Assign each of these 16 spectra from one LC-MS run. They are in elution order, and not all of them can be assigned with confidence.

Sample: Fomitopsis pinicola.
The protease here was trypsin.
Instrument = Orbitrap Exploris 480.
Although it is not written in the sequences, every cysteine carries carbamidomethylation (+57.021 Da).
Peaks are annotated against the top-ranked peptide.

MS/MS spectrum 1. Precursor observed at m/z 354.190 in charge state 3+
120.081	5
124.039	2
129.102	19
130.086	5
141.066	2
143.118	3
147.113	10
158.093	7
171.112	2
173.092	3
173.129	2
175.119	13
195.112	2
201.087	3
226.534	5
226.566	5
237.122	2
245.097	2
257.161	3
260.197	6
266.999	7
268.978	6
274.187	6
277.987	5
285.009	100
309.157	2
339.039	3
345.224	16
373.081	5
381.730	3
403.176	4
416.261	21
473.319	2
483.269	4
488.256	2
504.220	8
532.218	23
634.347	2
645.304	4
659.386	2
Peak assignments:
- b4, 532.22
- y4, 416.26
- y3, 345.22
- y1, 175.12
- a4, 504.22
- y1-NH3, 158.09
- y2, 274.19
- b3, 403.18
- b5, 645.30
- y2-NH3, 257.16
Top hit: MRDEIAAVR
ID confidence: 99%
Alternative assignments: -
Formula: C43H77N15O14S | Cleavages seen: 6 of 8

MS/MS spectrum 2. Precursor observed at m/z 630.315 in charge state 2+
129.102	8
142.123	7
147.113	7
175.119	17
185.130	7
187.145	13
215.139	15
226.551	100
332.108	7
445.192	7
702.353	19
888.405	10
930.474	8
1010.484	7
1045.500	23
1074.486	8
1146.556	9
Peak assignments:
- y9, 1045.50
- y6, 702.35
- y1, 175.12
- b2, 215.14
- a2, 187.15
- y10, 1146.56
- y8, 930.47
- internal LA, 185.13
- internal TDD, 332.11
- b4, 445.19
Top hit: LTDDLAQQAER
ID confidence: 99%
Alternative assignments: -
Formula: C51H86N16O21 | Cleavages seen: 6 of 10

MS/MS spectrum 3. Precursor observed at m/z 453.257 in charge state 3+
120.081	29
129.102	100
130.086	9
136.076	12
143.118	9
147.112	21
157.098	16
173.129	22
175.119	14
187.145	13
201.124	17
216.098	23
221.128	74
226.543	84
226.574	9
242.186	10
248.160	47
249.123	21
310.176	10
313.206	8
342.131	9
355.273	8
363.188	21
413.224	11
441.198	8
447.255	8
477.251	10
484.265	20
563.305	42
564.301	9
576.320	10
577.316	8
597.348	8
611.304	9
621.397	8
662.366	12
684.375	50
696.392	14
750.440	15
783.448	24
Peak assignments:
- y1-H2O, 129.10
- y2, 248.16
- y5, 563.31
- y1, 147.11
- y3, 363.19
- b6, 696.39
- y6, 662.37
- b2, 242.19
- internal PDE, 342.13
- y1-NH3, 130.09
- internal PDEV, 441.20
- precursor-H2O^3, 447.26
- b3, 355.27
Top hit: LKLPDEVTVDTK
ID confidence: 99%
Alternative assignments: -
Formula: C60H104N14O21 | Cleavages seen: 7 of 11
Further peaks fit a co-eluting peptide: TFLSQVSIAHTR (3+, m/z 453.92): y1 175.12, b2 249.12, y3 413.22, y4 484.27, y5 597.35, y6 684.38, y7 783.45

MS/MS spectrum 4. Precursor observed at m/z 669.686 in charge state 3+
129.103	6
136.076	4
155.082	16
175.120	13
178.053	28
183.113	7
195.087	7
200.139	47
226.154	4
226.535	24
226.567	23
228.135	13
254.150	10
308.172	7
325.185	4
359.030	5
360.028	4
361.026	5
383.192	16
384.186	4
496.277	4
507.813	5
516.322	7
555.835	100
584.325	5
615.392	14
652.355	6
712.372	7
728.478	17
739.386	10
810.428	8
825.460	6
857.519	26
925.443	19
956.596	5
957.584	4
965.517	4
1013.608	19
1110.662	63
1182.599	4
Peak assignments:
- y9, 925.44
- y1, 175.12
- y7, 739.39
- y8, 810.43
- b6, 712.37
- b2, 195.09
- b3, 308.17
- b7, 825.46
- y6, 652.36
- b5, 584.33
- imm Y, 136.08
- b9-H2O, 965.52
- y12, 1182.60
Top hit: GHILYQLASVDASGSPHVR
ID confidence: 99%
Alternative assignments: -
Formula: C88H139N27O27 | Cleavages seen: 10 of 18

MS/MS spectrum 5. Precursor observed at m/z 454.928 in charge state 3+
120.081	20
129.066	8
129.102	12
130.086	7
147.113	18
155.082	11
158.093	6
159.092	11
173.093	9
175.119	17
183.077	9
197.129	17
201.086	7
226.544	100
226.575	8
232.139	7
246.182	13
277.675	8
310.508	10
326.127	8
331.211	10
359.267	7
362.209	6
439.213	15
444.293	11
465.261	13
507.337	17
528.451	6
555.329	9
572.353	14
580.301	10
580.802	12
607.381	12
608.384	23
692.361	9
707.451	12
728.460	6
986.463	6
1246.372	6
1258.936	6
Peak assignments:
- y1, 175.12
- b4, 439.21
- y5, 572.35
- y4, 444.29
- y3, 331.21
- b7, 692.36
- y5-NH3, 555.33
- b3, 326.13
- y2, 232.14
- y1-NH3, 158.09
Top hit: MHGLPVGVQIVGR
ID confidence: 99%
Alternative assignments: -
Formula: C60H103N19O15S | Cleavages seen: 8 of 12

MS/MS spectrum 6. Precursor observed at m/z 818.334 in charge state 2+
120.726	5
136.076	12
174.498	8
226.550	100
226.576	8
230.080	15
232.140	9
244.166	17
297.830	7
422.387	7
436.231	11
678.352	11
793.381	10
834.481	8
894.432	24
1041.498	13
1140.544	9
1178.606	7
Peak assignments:
- y8, 894.43
- imm Y, 136.08
- y6, 678.35
- y4, 436.23
- y7, 793.38
- y2, 232.14
Top hit: DSNDYM(ox)TDELGFGR
ID confidence: 90%
Alternative assignments: -
Formula: C67H98N18O28S | Cleavages seen: 5 of 13

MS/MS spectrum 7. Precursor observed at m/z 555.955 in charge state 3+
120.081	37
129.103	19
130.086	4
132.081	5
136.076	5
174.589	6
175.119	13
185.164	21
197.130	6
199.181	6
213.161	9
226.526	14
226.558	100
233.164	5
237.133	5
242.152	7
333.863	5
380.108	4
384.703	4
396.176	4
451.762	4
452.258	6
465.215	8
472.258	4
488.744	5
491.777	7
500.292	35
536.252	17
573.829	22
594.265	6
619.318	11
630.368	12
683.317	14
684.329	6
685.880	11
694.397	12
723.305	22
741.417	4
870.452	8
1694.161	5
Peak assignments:
- imm F, 120.08
- a2, 185.16
- y1-H2O, 129.10
- y5, 536.25
- y6, 683.32
- y6-CH4SO, 619.32
- b2, 213.16
- y4, 465.22
- b8, 870.45
- b7, 741.42
- y1-NH3, 130.09
Top hit: LVGKDVEELFANM(ox)GK
ID confidence: 90%
Alternative assignments: -
Formula: C73H120N18O24S | Cleavages seen: 6 of 14

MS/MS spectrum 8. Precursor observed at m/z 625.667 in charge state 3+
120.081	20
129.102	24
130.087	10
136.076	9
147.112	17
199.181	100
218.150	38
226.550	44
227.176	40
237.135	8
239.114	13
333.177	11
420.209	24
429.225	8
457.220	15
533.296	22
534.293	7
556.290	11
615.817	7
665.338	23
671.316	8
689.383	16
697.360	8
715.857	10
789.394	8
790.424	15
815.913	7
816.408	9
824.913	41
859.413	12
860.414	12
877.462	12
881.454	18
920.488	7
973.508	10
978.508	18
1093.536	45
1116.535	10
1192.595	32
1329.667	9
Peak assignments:
- a2, 199.18
- y11, 1093.54
- y16^2, 824.91
- b2, 227.18
- y2, 218.15
- y12, 1192.60
- y4, 420.21
- y1-H2O, 129.10
- y13^2, 665.34
- y5, 533.30
- imm F, 120.08
- y17^2, 881.45
- y10, 978.51
- y1, 147.11
- y7, 689.38
- internal AFTH, 457.22
- y8, 790.42
- internal TH, 239.11
- y9, 877.46
- y3, 333.18
- y14^2, 715.86
- y1-NH3, 130.09
- y13, 1329.67
- y16-H2O^2 13C, 816.41
- internal HV, 237.14
- y15^2, 789.39
- y16-H2O^2, 815.91
Top hit: ILAFTHVDTSTGVLSDAK
ID confidence: 99%
Alternative assignments: -
Formula: C83H135N21O28 | Cleavages seen: 16 of 17

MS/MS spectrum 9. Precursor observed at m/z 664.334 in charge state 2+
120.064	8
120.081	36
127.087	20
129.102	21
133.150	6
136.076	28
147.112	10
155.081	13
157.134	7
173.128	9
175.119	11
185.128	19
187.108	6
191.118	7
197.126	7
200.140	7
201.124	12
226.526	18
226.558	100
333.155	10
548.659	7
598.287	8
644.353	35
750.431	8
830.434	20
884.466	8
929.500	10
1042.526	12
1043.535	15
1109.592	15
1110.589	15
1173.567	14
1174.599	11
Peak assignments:
- imm F, 120.08
- y6, 644.35
- a2, 127.09
- y7, 830.43
- y10-CH4SO 13C, 1110.59
- y10-CH4SO, 1109.59
- b2, 155.08
- y1, 175.12
- y8, 929.50
Top hit: GPPM(ox)VWPAPFGR
ID confidence: 90%
Alternative assignments: -
Formula: C63H90N16O14S | Cleavages seen: 5 of 11

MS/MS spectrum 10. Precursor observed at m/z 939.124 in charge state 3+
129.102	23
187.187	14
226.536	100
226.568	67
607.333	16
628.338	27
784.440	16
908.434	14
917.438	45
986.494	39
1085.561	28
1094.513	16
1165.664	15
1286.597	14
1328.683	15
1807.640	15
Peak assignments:
- y9, 986.49
- y10, 1085.56
- y5, 628.34
- y7, 784.44
- b21^2, 1094.51
- y11^2, 607.33
- y12, 1328.68
Top hit: DKDGNVTGETEEVIDKVSDGVPNEIR
ID confidence: 90%
Alternative assignments: -
Formula: C116H191N33O48 | Cleavages seen: 6 of 25

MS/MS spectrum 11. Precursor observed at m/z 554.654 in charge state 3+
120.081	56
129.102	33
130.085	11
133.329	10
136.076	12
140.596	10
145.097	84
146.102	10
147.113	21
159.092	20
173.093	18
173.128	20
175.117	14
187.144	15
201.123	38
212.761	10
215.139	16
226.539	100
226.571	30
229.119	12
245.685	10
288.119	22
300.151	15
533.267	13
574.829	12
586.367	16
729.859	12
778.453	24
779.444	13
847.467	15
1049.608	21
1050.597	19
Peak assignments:
- a2, 145.10
- imm F, 120.08
- y1-H2O, 129.10
- y7, 778.45
- b3, 288.12
- y1, 147.11
- y10, 1049.61
- b2, 173.09
- y11^2, 574.83
- y1-NH3, 130.09
- a2 13C, 146.10
Top hit: TADILVSAIGKAEFVK
ID confidence: 90%
Alternative assignments: -
Formula: C76H128N18O23 | Cleavages seen: 6 of 15

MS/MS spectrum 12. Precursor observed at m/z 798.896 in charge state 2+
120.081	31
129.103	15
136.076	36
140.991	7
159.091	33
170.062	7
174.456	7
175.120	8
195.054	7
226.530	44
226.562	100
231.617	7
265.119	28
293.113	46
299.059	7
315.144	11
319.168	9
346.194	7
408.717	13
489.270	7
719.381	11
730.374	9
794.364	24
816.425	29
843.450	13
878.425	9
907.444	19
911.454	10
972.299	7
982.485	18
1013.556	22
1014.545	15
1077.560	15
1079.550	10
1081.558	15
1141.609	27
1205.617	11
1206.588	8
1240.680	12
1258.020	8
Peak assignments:
- b2, 293.11
- imm Y, 136.08
- imm W, 159.09
- a2, 265.12
- y11-CH4SO, 1141.61
- y6, 794.36
- y9-CH4SO, 1013.56
- y7, 907.44
- y9, 1077.56
- y7-CH4SO, 843.45
- y12-CH4SO, 1240.68
- y11, 1205.62
- y1, 175.12
Top hit: YEVGAGLLWNAM(ox)TR
ID confidence: 90%
Alternative assignments: -
Formula: C71H109N19O21S | Cleavages seen: 6 of 13

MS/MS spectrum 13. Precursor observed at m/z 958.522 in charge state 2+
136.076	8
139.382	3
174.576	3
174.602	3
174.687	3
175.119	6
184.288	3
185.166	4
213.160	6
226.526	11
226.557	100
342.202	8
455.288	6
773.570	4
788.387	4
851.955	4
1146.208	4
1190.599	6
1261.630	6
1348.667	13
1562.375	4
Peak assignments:
- y12, 1348.67
- b3, 342.20
- b2, 213.16
- y11, 1261.63
- y10, 1190.60
- y1, 175.12
- b4, 455.29
- a2, 185.17
Top hit: LVELISALQTSQETLDR
ID confidence: 90%
Alternative assignments: -
Formula: C82H142N22O30 | Cleavages seen: 7 of 16

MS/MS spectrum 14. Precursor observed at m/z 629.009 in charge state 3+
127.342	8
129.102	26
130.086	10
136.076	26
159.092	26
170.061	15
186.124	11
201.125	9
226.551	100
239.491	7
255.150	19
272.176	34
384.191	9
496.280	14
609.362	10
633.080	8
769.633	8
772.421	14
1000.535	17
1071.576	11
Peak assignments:
- a2, 272.18
- imm Y, 136.08
- y1-H2O, 129.10
- imm W, 159.09
- y8, 1000.54
- y4, 496.28
- y6, 772.42
- internal GK, 186.12
- y9, 1071.58
- y1-NH3, 130.09
- y5, 609.36
- internal IS, 201.13
Top hit: WISGKELADLYLSYVK
ID confidence: 90%
Alternative assignments: -
Formula: C90H137N19O25 | Cleavages seen: 5 of 15

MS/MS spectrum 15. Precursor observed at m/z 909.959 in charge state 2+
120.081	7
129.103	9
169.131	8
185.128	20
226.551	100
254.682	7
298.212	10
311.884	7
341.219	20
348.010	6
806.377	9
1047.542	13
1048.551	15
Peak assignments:
- b2, 185.13
- b3, 298.21
- y6, 806.38
- y1-H2O, 129.10
- imm F, 120.08
Top hit: AILMNASQLASYDFFK
ID confidence: 60%
Alternative assignments: -

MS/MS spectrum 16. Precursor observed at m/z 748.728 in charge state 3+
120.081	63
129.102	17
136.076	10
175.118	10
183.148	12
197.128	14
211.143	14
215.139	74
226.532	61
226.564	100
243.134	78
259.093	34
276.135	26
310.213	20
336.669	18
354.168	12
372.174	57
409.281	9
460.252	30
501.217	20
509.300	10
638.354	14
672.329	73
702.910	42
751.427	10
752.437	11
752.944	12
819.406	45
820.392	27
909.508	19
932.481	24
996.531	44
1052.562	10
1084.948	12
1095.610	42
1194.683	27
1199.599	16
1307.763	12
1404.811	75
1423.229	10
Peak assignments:
- y6, 672.33
- imm F, 120.08
- y7, 819.41
- y4, 460.25
- b3, 276.14
- y8, 932.48
- y6^2, 336.67
- b13, 1199.60
- y1, 175.12
Top hit: GAFLGPASQEGIAILFPDTSPR
ID confidence: 90%
Alternative assignments: -
Formula: C102H158N26O31 | Cleavages seen: 7 of 21
Further peaks fit a co-eluting peptide: IEEIEEVPLVVSSAIESFKK (3+, m/z 749.41): b2 243.13, b3 372.17, y5 638.35, y8 909.51, y9 996.53, y10 1095.61, y12 1307.76, y13 1404.81